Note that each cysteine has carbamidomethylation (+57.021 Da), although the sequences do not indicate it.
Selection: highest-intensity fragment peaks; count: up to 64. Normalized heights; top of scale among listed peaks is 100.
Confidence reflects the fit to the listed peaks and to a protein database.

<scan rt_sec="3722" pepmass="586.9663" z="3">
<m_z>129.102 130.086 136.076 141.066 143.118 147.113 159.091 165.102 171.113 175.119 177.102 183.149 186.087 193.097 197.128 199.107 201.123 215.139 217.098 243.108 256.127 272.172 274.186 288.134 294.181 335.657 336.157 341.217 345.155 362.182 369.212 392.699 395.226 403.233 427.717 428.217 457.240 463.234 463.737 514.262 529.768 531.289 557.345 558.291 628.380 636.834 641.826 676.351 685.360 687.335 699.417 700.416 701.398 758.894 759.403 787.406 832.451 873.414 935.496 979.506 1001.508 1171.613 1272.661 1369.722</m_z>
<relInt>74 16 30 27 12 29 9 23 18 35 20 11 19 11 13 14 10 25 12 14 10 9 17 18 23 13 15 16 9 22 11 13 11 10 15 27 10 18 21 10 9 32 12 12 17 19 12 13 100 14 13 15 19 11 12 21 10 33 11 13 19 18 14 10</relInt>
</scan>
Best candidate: GGAGFPTGLKWEYTFK
Est. probability: 99%
PTMs: none
Formula: C85H119N19O22
Calculated mass: 1757.8777 Da
Cleavages seen: 12 of 15
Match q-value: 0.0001
Measured neutral mass: 1757.877 Da
Stretches of unproven order: G1-A3, G8-L9
Peak identities:
* 129.102 = y1-H2O
* 130.086 = y1-NH3
* 136.076 = imm Y
* 147.113 = y1
* 159.091 = imm W
* 186.087 = b3
* 243.108 = b4
* 256.127 = internal PTG
* 294.181 = y2
* 335.657 = y5-NH3++
* 369.212 = internal PTGL
* 395.226 = y3
* 558.291 = y4
* 636.834 = y10++
* 676.351 = y11-H2O++
* 685.360 = y11++
* 687.335 = y5
* 758.894 = y12++
* 759.403 = y12++ M+1
* 787.406 = y13++
* 873.414 = y6
* 1001.508 = y7
* 1171.613 = y9
* 1272.661 = y10
* 1369.722 = y11

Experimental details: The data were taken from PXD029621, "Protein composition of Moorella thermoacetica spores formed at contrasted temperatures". The analysed material came from Moorella thermoacetica ATCC 39073. The sample: strain: ATCC 39073; material: spores; treatment: sporulation at 55 °C; medium: meat liver agar; extract: total spore protein extract. The digestion used trypsin. Run on Exactive Plus, fragmented with HCD.